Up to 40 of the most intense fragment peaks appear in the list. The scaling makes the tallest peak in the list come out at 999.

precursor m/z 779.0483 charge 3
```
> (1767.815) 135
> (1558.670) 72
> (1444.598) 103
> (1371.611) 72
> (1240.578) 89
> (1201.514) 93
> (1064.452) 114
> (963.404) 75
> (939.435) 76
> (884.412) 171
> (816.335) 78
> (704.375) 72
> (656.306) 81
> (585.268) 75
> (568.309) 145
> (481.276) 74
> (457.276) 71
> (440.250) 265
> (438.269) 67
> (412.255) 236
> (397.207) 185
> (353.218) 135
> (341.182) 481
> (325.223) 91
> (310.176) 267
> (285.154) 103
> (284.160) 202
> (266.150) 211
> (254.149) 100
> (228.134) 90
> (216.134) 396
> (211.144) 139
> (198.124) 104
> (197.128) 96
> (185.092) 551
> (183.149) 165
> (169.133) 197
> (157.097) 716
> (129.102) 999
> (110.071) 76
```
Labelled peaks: y2 310.176, y3 397.207, y5 585.268, y6 656.306, y7 816.335, y8 963.404, y9 1064.452, y10 1201.514, y12 1444.598, y15 1767.815, y15++ 884.412, b2 185.092, b3 284.160, b4 341.182, b5 440.250, b6 568.309, y16-H2O++ 939.435, b3-H2O 266.150, a2 157.097, a5 412.255, internal-PV-CO 169.133, internal-PI-CO 183.149, internal-PV 197.128, internal-SK-H2O 198.124, internal-PI 211.144, internal-SK 216.134, internal-VQ 228.134, internal-PVG 254.149, internal-GVQ 285.154, internal-PVGV 353.218, internal-VQPI 438.269, internal-PVGVQ 481.276, internal-PILNEH 704.375, imm. H 110.071
Candidates:
1. SPVGVQPILNEHTFC(cam)AGMSKY [very strong]
Modified residues: carbamidomethylation on C15; Monoisotopic mass: 2334.1137 Da; Explained intensity: 81%; Species: Homo sapiens; Measured neutral mass: 2334.123 Da; Order taken from the database: S1-P2, P7-L9, N10-E11, G17-M18, K20-Y21

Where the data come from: Sample species: Homo sapiens. Sample conditions: clinical group: histologically normal; time: adult; material: gallbladder; extract: basic reversed-phase peptide fractionation; method: basic reversed-phase fractionation, LTQ Orbitrap Elite; fraction: 18. Fragmentation: HCD.